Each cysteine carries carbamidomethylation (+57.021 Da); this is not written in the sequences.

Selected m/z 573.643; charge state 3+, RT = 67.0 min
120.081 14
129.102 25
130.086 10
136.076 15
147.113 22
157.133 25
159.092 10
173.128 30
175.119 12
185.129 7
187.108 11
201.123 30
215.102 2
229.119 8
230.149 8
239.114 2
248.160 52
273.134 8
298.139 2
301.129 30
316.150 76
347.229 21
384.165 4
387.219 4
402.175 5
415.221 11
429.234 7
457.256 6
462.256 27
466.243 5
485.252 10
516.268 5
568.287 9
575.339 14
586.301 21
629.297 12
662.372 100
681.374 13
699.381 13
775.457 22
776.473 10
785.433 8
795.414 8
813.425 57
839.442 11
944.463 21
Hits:
- AIYHTLNMLSLDVTK	99%
Modified residues: none; Backbone bonds with an ion: 12 of 14; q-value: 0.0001; Measured neutral mass: 1717.907 Da; Residues whose order the peaks leave open: A1-I2, Y3-H4
Fragment ions: 147.113: y1; 248.160: y2; 347.229: y3; 462.256: y4; 575.339: y5; 662.372: y6; 775.457: y7; 185.129: b2; 485.252: b4; 586.301: b5; 699.381: b6; 813.425: b7; 944.463: b8; 129.102: y1-18; 130.086: y1-17; 230.149: y2-18; 568.287: b5-18; 681.374: b6-18; 795.414: b7-18; 157.133: a2; 457.256: a4; 785.433: a7; 173.128: LS-28 internal; 187.108: DV-28 internal; 201.123: LS internal; 215.102: DV internal; 229.119: LD internal; 239.114: HT internal; 273.134: YH-28 internal; 298.139: SLD-18 internal; 301.129: YH internal; 316.150: SLD internal; 384.165: YHT-18 internal; 402.175: YHT internal; 415.221: SLDV internal; 429.234: LSLD internal; 466.243: HTLN internal; 136.076: Imm-Y

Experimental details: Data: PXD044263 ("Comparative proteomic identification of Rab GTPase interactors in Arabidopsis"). The analysed material came from Arabidopsis thaliana. Digestion protease: trypsin. Instrument = Q Exactive.